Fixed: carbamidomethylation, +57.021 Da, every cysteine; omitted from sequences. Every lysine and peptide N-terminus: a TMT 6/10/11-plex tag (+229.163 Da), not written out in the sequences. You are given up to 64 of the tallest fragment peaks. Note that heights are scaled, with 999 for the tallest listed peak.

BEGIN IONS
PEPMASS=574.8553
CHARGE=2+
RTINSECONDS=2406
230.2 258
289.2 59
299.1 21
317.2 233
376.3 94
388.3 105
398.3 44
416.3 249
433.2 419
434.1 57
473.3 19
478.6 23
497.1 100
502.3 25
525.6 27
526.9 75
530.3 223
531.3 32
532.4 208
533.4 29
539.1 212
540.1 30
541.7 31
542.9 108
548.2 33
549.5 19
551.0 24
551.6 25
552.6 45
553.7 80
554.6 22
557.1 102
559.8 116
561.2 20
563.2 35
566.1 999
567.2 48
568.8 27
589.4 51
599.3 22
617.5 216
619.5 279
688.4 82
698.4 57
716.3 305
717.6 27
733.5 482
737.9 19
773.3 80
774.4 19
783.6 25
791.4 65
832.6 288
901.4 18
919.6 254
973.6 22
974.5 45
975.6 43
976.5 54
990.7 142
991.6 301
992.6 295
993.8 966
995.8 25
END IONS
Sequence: SVNSVGK
Conf.: very strong
Error: -0.5 ppm
Intensity explained: 54%
Bond coverage: 6 of 6
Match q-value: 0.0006
Source protein: Serotransferrin (TF, P02787)
Location: 378-384
Neutral mass: 1147.696 Da
Order not fixed by the main ion series: none
Fragment matches: 566.1: p-H2O++, 733.5: y5, 433.2: y2, 716.3: b5, 832.6: y6, 619.5: y4, 416.3: b2, 317.2: b1, 530.3: b3, 617.5: b4, 532.4: y3, 388.3: a2, 376.3: y1, 773.3: b6, 289.2: a1, 698.4: b5-H2O, 434.1: y2 iso1, 589.4: a4, 398.3: b2-H2O, 531.3: b3 iso1, 533.4: y3 iso1, 502.3: a3, 599.3: b4-H2O, 774.4: b6 iso1

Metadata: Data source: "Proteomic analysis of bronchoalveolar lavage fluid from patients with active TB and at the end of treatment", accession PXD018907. The specimen is from Homo sapiens. Experimental condition: material: bronchoalveolar lavage fluid supernatant; mixed groups: active TB pretreatment and end of treatment in one TMT set; extract: albumin and IgG depleted, C18 StageTip fractionated peptides; fraction: fraction 4. The sample was digested using trypsin. Instrument: Orbitrap Fusion Lumos (fragmentation by CID). Expect fragment mass errors of up to 0.5 m/z.